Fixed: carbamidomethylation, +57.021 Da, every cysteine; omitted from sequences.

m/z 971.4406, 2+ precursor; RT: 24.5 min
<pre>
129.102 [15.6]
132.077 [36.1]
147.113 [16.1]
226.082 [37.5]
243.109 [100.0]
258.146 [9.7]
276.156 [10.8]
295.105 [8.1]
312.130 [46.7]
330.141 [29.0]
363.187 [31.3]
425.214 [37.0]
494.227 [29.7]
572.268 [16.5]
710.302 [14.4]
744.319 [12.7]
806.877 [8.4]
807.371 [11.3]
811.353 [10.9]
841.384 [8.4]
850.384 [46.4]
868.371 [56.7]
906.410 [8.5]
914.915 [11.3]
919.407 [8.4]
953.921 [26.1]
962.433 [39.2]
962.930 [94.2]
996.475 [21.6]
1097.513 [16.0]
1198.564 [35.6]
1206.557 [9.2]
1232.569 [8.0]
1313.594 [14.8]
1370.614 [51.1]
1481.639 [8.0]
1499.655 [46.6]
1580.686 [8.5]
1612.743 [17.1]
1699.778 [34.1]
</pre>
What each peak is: 147.113 is y1 | 276.156 is y2 | 363.187 is y3 | 494.227 is y4 | 710.302 is y6 | 811.353 is y7 | 868.371 is y8 | 996.475 is y9 | 1097.513 is y10 | 1198.564 is y11 | 1313.594 is y12 | 1370.614 is y13 | 1499.655 is y14 | 1612.743 is y15 | 806.877 is y15++ | 1699.778 is y16 | 850.384 is y16++ | 243.109 is b2 | 330.141 is b3 | 572.268 is b5 | 744.319 is b7 | 1232.569 is b12 | 129.102 is y1-H2O | 258.146 is y2-H2O | 1481.639 is y14-H2O | 841.384 is y16-H2O++ | 226.082 is b2-NH3 | 312.130 is b3-H2O | 425.214 is b4-H2O | 962.433 is prec-H2O++ | 962.930 is prec-NH3++
Possible peptides: {"NQSLEGDTTKGTSEMSEK": "99%"}
Formula: C76H128N22O35S
Monoisotopic mass: 1940.8633 Da
Error: +1.7 ppm
Backbone bonds with an ion: 15 of 17
Protein: DNA mismatch repair protein Mlh1 (MLH1, P40692)
Position in protein: 444-461
Organism: Homo sapiens
Order not fixed by the main ion series: N1-Q2, S13-E14

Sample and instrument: Biological source: Homo sapiens. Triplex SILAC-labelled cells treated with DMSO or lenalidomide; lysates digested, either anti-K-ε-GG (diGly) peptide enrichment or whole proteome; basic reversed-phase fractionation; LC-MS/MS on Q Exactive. Sample details: extract: whole proteome; method: triplex SILAC (light/medium/heavy), basic reversed-phase fractionation, Q Exactive; silac mix: light DMSO, medium lenalidomide 1 uM, heavy lenalidomide 10 uM; fraction: 05. Peptides were produced with trypsin as the protease. The experiment used HCD for fragmentation.